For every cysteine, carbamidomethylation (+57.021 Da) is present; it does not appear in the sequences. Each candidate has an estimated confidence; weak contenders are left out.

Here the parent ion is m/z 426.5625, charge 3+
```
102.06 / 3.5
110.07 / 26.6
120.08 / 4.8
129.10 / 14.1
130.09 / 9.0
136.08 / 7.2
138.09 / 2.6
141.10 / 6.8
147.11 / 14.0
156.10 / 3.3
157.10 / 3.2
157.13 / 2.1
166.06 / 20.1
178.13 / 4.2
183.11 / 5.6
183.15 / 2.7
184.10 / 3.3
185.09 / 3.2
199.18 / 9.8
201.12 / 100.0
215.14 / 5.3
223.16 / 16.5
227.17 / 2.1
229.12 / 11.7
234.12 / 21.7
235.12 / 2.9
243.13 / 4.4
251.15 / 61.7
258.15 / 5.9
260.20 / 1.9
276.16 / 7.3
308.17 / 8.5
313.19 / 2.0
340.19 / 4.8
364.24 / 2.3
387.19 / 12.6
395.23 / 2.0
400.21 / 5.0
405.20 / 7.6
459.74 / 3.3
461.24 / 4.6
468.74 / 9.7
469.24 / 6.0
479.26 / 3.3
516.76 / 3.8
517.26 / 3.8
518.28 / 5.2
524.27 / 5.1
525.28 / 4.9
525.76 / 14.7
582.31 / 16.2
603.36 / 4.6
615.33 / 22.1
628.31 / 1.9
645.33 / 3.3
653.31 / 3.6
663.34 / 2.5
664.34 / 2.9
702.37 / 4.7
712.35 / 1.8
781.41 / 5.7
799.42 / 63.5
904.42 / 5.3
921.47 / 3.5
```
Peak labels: 102.06 Imm-E; 110.07 Imm-H; 129.10 y1-H2O+; 130.09 y1-NH3+; 147.11 y1+; 157.10 PS-CO internal; 185.09 PS internal; 199.18 LL-CO internal; 201.12 a2+; 215.14 IE-CO internal; 223.16 LH-CO internal; 227.17 LL internal; 229.12 b2+; 243.13 IE internal; 251.15 LH internal; 258.15 y2-H2O+; 276.16 y2+; 308.17 y5++; 340.19 PIE internal; 364.24 LLH internal; 387.19 y3-H2O+; 395.23 PSPI internal; 400.21 y7++; 405.20 y3+; 459.74 y8-H2O++; 461.24 b4-H2O+; 468.74 y8++; 479.26 b4+; 518.28 y4+; 524.27 PSPIE internal; 525.28 y9++; 615.33 y5+; 653.31 PSPIEE internal; 663.34 b6+; 702.37 y6+; 781.41 y7-H2O+; 799.42 y7+
Top hit: DLLHPSPIEEK (confidence 0.99)
Modified residues: none; Theoretical neutral mass: 1276.6663 Da; Precursor mass error: -0.5 ppm; Share of listed intensity explained: 75%; Source protein: 40S ribosomal protein S27 (NEZAVI_LOCUS3736, A0A9P0H480); Location: 6-16; Protein's organism: Nezara viridula; Order not shown by the fragments: D1-L2

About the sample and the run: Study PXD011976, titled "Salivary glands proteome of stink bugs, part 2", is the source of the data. The sample analysed here came from Nezara viridula. Conditions of this sample: material: salivary glands; sex and stage: mature female; extract: soluble protein extract, trypsin digest. For digestion, trypsin was used. Instrument of acquisition: Q Exactive Plus.